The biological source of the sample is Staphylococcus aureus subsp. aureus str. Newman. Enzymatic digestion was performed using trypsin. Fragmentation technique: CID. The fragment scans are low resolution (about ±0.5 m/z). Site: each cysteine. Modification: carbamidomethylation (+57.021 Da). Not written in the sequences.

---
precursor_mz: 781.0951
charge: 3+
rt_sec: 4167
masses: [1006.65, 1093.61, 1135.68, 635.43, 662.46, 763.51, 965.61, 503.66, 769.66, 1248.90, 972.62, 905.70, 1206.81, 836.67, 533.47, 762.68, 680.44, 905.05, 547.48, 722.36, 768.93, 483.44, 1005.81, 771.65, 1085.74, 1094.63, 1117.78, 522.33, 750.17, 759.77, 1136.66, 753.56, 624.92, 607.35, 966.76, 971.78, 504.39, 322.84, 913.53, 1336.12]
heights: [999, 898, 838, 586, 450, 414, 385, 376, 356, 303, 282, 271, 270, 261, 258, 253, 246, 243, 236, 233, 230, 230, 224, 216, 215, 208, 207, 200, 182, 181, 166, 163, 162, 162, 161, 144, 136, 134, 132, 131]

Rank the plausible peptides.
- IR(+10.01)EIISNEQIETQDELVK(+8.01)R(+10.01)	99%

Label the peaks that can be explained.
533.47 [y4]; 662.46 [y5 +E]; 905.70 [y7 +QD]; 1006.65 [y8 +T]; 1135.68 [y9 +E]; 1248.90 [y10 +I]; 624.92 [y10^2+]; 753.56 [y12^2+ +EQ]; 522.33 [b4]; 635.43 [b5 +I]; 722.36 [b6 +S]; 836.67 [b7 +N]; 965.61 [b8 +E]; 483.44 [b8^2+]; 1093.61 [b9 +Q]; 547.48 [b9^2+]; 1206.81 [b10 +I]; 905.05 [b15^2+]; 966.76 [b8 isotope]; 1094.63 [b9 isotope]; 1136.66 [y9 isotope]

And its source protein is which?
Arginine repressor (argR, A6QH66), residues 11 to 29.

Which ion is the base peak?
The peak at m/z 1006.65 is assigned to y8, which represents the last 8 residues (TQDELVKR), charge 1+.

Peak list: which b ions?
b4, b5, b6, b7, b8, b9, b10 and b15.